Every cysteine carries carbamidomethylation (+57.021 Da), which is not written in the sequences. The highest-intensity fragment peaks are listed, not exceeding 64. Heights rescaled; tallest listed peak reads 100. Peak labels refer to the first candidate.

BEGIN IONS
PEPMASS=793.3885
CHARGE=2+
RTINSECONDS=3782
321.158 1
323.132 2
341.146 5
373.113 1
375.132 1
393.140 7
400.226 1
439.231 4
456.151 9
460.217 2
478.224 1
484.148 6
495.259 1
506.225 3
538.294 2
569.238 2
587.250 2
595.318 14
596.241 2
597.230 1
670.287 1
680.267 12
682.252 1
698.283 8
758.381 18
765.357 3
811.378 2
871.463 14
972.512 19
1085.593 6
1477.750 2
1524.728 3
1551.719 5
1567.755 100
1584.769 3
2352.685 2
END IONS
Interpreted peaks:
- 321.16: y(2)-NH3
- 323.13: b(3)-H2O
- 341.15: b(3)
- 439.23: y(3)
- 484.15: b(4)-NH3
- 538.29: y(4)
- 587.25: int(PDCLT)
- 595.32: y(5)
- 596.24: b(5)-H2O
- 597.23: b(5)-NH3
- 698.28: b(6)-NH3
- 758.38: y(6)
- 871.46: y(7)
- 972.51: y(8)
- 1085.59: y(9)
Proposed peptide: QPDCLTLYGVTYR [99%]
Calculated monoisotopic mass: 1584.7606 Da
Bonds covered: 8 of 12
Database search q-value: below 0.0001
Protein match: Alpha-2-macroglobulin (LOC113115116, A0A6P6QYB1)
Precursor neutral mass: 1584.762 Da
Stretches of unproven order: Q1-D3, T11-R13

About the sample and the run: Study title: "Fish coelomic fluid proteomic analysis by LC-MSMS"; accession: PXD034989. The protein sample was treated with trypsin for digestion. The instrument used was timsTOF Pro.